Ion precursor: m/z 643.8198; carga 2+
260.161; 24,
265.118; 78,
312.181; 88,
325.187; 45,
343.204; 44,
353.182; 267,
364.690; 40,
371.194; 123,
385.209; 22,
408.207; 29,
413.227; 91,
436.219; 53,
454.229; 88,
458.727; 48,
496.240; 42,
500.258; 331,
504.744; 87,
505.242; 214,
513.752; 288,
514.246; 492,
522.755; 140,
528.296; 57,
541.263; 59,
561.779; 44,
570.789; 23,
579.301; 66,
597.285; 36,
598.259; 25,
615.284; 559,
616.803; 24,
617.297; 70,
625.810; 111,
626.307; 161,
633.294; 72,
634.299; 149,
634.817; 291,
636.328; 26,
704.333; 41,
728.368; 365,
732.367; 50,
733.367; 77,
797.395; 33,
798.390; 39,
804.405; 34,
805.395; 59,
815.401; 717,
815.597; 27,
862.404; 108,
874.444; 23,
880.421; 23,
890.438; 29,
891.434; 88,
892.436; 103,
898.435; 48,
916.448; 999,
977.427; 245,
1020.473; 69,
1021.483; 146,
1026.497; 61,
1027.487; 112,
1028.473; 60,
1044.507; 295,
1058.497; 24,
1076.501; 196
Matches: {"ELQTSIDSTHR": 0.99}
Precursor error: -0.9 ppm
Explained intensity: 67%
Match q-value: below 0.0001
Protein match: Xaa-Pro aminopeptidase (HNV28_11565, A0A7Y4MQY0)
Protein's organism: Myxococcus xanthus
Neutral mass: 1285.625 Da
Order not shown by the fragments: H10-R11
Ion assignments:
m/z 916.448: y8
m/z 815.401: y7
m/z 615.284: y5
m/z 514.246: y9-NH3^2+
m/z 728.368: y6
m/z 500.258: y4
m/z 1044.507: y9
m/z 634.817: prec-H2O^2+
m/z 513.752: y9-H2O^2+
m/z 353.182: b3-H2O
m/z 522.755: y9^2+
m/z 371.194: b3
m/z 1027.487: y9-NH3
m/z 413.227: y3
m/z 312.181: y2
m/z 454.229: b4-H2O
m/z 579.301: y10^2+
m/z 1026.497: y9-H2O
m/z 541.263: b5-H2O
m/z 898.435: y8-H2O
m/z 458.727: y8^2+
m/z 364.690: y6^2+
m/z 797.395: y7-H2O
m/z 408.207: y7^2+
m/z 598.259: y5-NH3
m/z 570.789: y10-NH3^2+

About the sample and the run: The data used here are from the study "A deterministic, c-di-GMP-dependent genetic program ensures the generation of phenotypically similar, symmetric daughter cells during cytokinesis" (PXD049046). Sample: Myxococcus xanthus. Conditions of this sample: material: cells; treatment: biotin 100 µM and cephalexin 35 µg/ml; time: 4 h; medium: 1% CTT liquid medium; extract: streptavidin enrichment of biotinylated proteins, on-bead tryptic digest. Digest: trypsin. Which instrument and fragmentation? Orbitrap Exploris 480 and HCD.